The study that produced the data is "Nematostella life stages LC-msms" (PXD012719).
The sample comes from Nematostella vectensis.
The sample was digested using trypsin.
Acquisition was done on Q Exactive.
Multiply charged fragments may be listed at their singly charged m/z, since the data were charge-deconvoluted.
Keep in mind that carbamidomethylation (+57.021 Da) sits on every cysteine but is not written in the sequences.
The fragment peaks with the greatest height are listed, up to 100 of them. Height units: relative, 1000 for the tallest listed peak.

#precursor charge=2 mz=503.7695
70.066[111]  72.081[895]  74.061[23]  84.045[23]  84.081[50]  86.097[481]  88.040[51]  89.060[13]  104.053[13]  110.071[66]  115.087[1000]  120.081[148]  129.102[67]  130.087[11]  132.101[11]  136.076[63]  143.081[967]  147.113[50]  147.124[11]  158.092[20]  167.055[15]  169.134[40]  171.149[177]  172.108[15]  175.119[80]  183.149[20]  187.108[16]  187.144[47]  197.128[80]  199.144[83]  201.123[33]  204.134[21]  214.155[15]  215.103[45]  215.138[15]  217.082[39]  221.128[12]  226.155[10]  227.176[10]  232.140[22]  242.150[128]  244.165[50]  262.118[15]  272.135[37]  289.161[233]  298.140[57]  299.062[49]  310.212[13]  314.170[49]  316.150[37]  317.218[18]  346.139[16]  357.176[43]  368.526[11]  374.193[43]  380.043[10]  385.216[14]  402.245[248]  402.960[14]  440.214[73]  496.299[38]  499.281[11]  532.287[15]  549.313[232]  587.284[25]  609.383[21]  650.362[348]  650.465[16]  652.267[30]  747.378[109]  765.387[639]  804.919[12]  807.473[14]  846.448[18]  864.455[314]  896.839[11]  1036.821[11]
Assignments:
* 72.081 = V immonium
* 74.061 = T immonium
* 86.097 = L/I immonium
* 88.040 = D immonium
* 115.087 = a1
* 120.081 = F immonium
* 143.081 = b1
* 158.092 = y1-NH3
* 175.119 = y1
* 187.108 = VD-CO internal
* 214.155 = a2
* 215.103 = VD internal
* 217.082 = DT internal
* 232.140 = y2
* 242.150 = b2
* 272.135 = y3-NH3
* 289.161 = y3
* 298.140 = VDT-H2O internal
* 316.150 = VDT internal
* 357.176 = b3
* 374.193 = y7-H2O(2+)
* 385.216 = y4-NH3
* 402.245 = y4
* 440.214 = b4-H2O
* 532.287 = y5-NH3
* 549.313 = y5
* 587.284 = b5-H2O
* 650.362 = y6
* 747.378 = y7-H2O
* 765.387 = y7
* 846.448 = y8-H2O
* 864.455 = y8
Sequence: [Carbamyl]-VVDTFLGGR, 0.85
Chemical formula: C44H71N13O14; Calculated mass: 1005.5243 Da; Mass error: +0.1 ppm; Matched intensity: 81%; Cleavages seen: 8 of 8; Neutral mass: 1005.524 Da; Residues the ladder does not order: none